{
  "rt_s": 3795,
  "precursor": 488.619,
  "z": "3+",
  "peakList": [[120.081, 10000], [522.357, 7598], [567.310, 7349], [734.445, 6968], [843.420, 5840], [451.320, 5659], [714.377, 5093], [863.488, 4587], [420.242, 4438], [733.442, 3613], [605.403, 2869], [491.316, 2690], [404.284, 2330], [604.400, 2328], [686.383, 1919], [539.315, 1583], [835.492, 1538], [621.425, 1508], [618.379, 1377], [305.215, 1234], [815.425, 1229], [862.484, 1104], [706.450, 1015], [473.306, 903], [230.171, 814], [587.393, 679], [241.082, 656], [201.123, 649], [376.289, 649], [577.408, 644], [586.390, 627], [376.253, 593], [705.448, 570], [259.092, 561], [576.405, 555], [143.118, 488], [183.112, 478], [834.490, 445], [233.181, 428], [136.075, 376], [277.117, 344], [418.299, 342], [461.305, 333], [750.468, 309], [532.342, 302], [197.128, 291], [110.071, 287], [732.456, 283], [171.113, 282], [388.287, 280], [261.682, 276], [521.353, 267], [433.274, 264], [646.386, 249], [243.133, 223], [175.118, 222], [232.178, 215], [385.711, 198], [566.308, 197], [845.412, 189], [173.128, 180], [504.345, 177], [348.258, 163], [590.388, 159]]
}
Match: (+304.21)-DFFEVAK(+304.21) - near certain, 99%
Modifications: a TMTpro tag on the N-terminus and a TMTpro tag on K7
Matched intensity: 62%
Backbone bonds with an ion: 6 of 6
Protein: Exocyst complex component 1 (EXOC1, Q9NV70)
Location: 424-430
Neutral mass: 1462.835 Da
What each peak is: 120.081: imm(F) | 143.118: VA-CO internal | 171.113: VA internal | 261.682: y2++ | 277.117: FE internal | 305.215: whole tag | 420.242: b1 | 451.320: y1 | 504.345: y2-H2O | 522.357: y2 | 539.315: a2 | 567.310: b2 | 604.400: y3-NH3 | 621.425: y3 | 686.383: a3 | 714.377: b3 | 732.456: y4-H2O | 733.442: y4-NH3 | 750.468: y4 | 815.425: a4 | 843.420: b4

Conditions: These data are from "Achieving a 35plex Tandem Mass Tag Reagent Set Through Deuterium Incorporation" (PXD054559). The sample under study is from Homo sapiens. The protease used was trypsin. Peptides were fragmented with HCD.